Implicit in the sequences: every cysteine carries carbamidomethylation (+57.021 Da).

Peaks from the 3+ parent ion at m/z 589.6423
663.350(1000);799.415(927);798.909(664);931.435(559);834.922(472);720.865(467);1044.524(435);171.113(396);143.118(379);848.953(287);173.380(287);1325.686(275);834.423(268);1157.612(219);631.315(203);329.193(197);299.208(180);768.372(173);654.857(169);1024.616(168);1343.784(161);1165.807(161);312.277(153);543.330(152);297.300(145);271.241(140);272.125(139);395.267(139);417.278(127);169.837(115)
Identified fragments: a2 (143.12); b2 (171.11); int. GVD (272.13); int. PALI (395.27); y5 (631.32); y11^2 (663.35); y12^2 (720.87); y6 (768.37); y14^2 (798.91); y14^2+i (799.42); y15^2 (834.42); y15^2+i (834.92); y7 (931.44); y8 (1044.52); y9 (1157.61); y11 (1325.69)
First choice: VAGVDPALIYHYFSSK (99%)
Mods: none; Monoisotopic mass: 1765.9039 Da; Bonds covered: 9 of 15; From protein: HTH-type transcriptional regulator BetI (betI1, A0A0D8FWT8); Species: Ferrimicrobium acidiphilum

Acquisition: Source species: Ferrimicrobium acidiphilum DSM 19497. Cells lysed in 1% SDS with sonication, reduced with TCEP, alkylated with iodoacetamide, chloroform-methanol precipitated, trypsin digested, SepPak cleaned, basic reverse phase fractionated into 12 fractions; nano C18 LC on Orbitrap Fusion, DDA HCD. Experimental condition: strain: DSM 19497; material: cells. Proteolysis was carried out with trypsin. Which instrument and fragmentation? Orbitrap Fusion and HCD.